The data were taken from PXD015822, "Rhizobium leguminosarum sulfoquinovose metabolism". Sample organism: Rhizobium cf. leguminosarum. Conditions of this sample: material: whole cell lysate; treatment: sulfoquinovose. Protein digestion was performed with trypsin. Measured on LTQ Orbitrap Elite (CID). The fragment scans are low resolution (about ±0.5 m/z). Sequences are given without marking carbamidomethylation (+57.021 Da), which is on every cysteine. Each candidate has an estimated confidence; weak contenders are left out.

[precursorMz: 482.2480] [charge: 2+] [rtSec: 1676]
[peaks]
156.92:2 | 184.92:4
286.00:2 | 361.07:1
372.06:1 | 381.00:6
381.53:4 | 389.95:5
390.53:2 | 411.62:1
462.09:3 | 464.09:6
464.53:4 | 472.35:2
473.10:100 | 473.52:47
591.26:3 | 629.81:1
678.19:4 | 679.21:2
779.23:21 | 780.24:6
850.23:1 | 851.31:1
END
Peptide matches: {"LATSETWR": "50%", "IATSETWR": "50%"}
The sequence fits with Ile and with Leu.
Fragment ions, taking the likeliest candidate:
y(2) +WR: 361.07
y(3) +T: 462.09
y(4) +E: 591.26
y(5) +S: 678.19
y(6) +T: 779.23
y(6)++: 389.95
b(2) +LA: 184.92
b(3) +T: 286.00
y(6)-H2O++: 381.00
precursor-H2O++: 473.10
y(5) M+1: 679.21
y(6) M+1: 780.24